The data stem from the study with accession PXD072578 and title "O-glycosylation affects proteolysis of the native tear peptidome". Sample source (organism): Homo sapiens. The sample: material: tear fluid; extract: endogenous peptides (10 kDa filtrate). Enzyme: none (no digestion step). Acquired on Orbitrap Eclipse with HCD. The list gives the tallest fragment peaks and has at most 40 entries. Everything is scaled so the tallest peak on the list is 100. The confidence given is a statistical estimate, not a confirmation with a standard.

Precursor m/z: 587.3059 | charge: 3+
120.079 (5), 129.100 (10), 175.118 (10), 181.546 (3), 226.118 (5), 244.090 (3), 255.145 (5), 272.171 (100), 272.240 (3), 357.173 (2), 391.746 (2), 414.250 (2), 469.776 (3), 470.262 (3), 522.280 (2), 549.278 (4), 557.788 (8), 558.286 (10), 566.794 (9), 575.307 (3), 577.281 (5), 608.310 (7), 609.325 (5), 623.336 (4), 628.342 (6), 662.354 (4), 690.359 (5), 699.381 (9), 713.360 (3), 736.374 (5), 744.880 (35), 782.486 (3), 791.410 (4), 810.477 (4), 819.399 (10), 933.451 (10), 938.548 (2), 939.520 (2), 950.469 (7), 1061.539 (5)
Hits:
1. SGFREIENKAIQDPR (prob. 0.99)
PTMs: none
Formula: C75H122N24O25
Calculated monoisotopic mass: 1758.9013 Da
Share of listed intensity explained: 76%
Bond coverage: 9 of 14
Measured neutral mass: 1758.896 Da
Labelled peaks: y1 +R (175.118), y2 +P (272.171), y5 +IQD (628.342), y6 +A (699.381), b5 (577.281), b6 +I (690.359), b7 +E (819.399), b8 +N (933.451), b9 +K (1061.539), b10++ +A (566.794), b11++ +I (623.336), b13++ +QD (744.880), y2-NH3 (255.145), b10-H2O++ (557.788), b10-NH3++ (558.286), b13-NH3++ (736.374), a5 (549.278), a7 (791.410), immonium F (120.079)